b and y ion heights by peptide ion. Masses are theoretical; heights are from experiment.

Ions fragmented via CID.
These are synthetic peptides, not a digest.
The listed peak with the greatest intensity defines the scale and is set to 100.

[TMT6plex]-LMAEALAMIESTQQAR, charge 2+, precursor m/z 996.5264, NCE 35
343.25: 25 = b1, 374.21: 3 = y3, 474.29: 36 = b2, 502.27: 6 = y4, 545.33: 28 = b3, 603.32: 10 = y5, 659.84: 1 = y12++, 674.37: 79 = b4
690.35: 63 = y6, 745.41: 84 = b5, 759.88: 2 = y14++, 819.40: 53 = y7, 858.50: 100 = b6, 929.53: 97 = b7, 932.48: 59 = y8, 1060.57: 55 = b8
1063.52: 74 = y9, 1134.56: 100 = y10, 1173.66: 35 = b9, 1247.64: 46 = y11, 1302.70: 37 = b10, 1318.68: 65 = y12, 1389.73: 6 = b11, 1447.72: 30 = y13
1518.76: 43 = y14, 1618.84: 5 = b13, 1649.80: 36 = y15, 1746.90: 3 = b14, 1817.93: 4 = b15

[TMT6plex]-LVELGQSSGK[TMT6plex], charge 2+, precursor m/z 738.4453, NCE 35
343.25: 49 = b1, 376.28: 9 = y1, 433.30: 17 = y2, 442.32: 40 = b2, 520.33: 25 = y3, 571.37: 100 = b3, 607.36: 47 = y4, 684.45: 53 = b4
741.47: 5 = b5, 792.44: 95 = y6, 869.53: 31 = b6, 905.53: 73 = y7, 956.56: 13 = b7, 1034.57: 56 = y8, 1043.59: 7 = b8, 1100.61: 5 = b9
1133.64: 55 = y9

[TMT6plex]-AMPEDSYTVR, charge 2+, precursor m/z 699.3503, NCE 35
274.19: 2 = y2, 301.21: 21 = b1, 375.24: 2 = y3, 432.25: 31 = b2, 435.20: 2 = y7++, 538.30: 2 = y4, 625.33: 100 = y5, 658.34: 12 = b4
740.36: 13 = y6, 773.37: 90 = b5, 860.40: 8 = b6, 869.40: 2 = y7, 966.45: 49 = y8, 1023.47: 7 = b7, 1097.49: 20 = y9, 1124.51: 8 = b8
1223.58: 9 = b9

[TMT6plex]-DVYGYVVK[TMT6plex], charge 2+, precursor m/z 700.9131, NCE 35
345.20: 93 = b1, 376.28: 74 = y1, 444.27: 76 = b2, 475.34: 77 = y2, 528.82: 6 = y7++, 574.41: 52 = y3, 607.33: 77 = b3, 664.35: 43 = b4
737.48: 31 = y4, 794.50: 98 = y5, 827.41: 74 = b5, 926.48: 65 = b6, 957.56: 100 = y6, 1025.55: 54 = b7, 1056.63: 44 = y7

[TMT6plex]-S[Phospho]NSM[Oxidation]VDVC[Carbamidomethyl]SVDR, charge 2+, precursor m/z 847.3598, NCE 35
290.15: 2 = y2, 389.21: 2 = y3, 397.17: 9 = b1, 476.25: 8 = y4, 511.21: 2 = b2, 598.24: 2 = b3, 636.28: 19 = y5, 735.35: 100 = y6
745.28: 8 = b4, 850.37: 3 = y7, 949.44: 14 = y8, 959.37: 43 = b6, 1058.44: 10 = b7, 1096.48: 4 = y9, 1183.51: 6 = y10, 1218.47: 3 = b8
1297.55: 12 = y11, 1404.57: 2 = b10, 1519.60: 14 = b11

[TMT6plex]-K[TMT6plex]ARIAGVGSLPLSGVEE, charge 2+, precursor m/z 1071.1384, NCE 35
520.22: 3 = y5, 587.43: 8 = b1, 606.40: 3 = b8++, 633.31: 2 = y6, 649.92: 12 = b9++, 658.47: 2 = b2, 706.46: 21 = b10++, 730.36: 24 = y7
754.99: 20 = b11++, 811.53: 33 = b12++, 814.57: 5 = b3, 843.45: 3 = y8, 855.05: 21 = b13++, 883.56: 70 = b14++, 927.65: 3 = b4, 933.09: 59 = b15++
987.50: 1 = y10, 997.61: 100 = b16++, 998.69: 14 = b5, 1055.71: 4 = b6, 1143.59: 2 = y12, 1154.78: 12 = b7, 1211.80: 5 = b8, 1214.63: 1 = y13
1298.83: 8 = b9, 1411.91: 48 = b10, 1483.81: 4 = y15, 1554.85: 9 = y16, 1622.05: 5 = b12, 1709.08: 2 = b13, 1766.11: 1 = b14

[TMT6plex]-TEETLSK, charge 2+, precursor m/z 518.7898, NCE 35
147.11: 2 = y1, 234.14: 40 = y2, 331.22: 4 = b1, 347.23: 7 = y3, 353.68: 1 = y6++, 448.28: 41 = y4, 460.26: 19 = b2, 577.32: 11 = y5
589.30: 52 = b3, 690.35: 63 = b4, 706.36: 7 = y6, 803.43: 100 = b5, 890.47: 57 = b6

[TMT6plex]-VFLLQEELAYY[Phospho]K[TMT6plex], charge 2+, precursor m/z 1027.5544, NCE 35
329.24: 26 = b1, 376.28: 57 = y1, 476.31: 50 = b2, 548.27: 1 = y6++, 589.39: 82 = b3, 612.79: 5 = y7++, 619.31: 45 = y2, 702.48: 75 = b4
733.36: 14 = y9++, 782.37: 82 = y3, 789.90: 2 = y10++, 830.53: 56 = b5, 853.41: 100 = y4, 863.44: 14 = y11++, 959.58: 76 = b6, 966.49: 85 = y5
1088.62: 69 = b7, 1095.53: 28 = y6, 1201.70: 72 = b8, 1224.58: 15 = y7, 1272.74: 67 = b9, 1352.63: 6 = y8, 1435.80: 24 = b10, 1465.72: 26 = y9
1578.80: 15 = y10, 1678.83: 7 = b11, 1725.87: 21 = y11

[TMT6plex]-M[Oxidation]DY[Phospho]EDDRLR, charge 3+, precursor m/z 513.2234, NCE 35
175.12: 1 = y1, 222.66: 4 = y3++, 280.17: 18 = y4++, 288.20: 1 = y2, 337.68: 3 = y5++, 492.23: 100 = b2, 523.72: 4 = y7++, 682.28: 2 = b8++
979.33: 3 = b5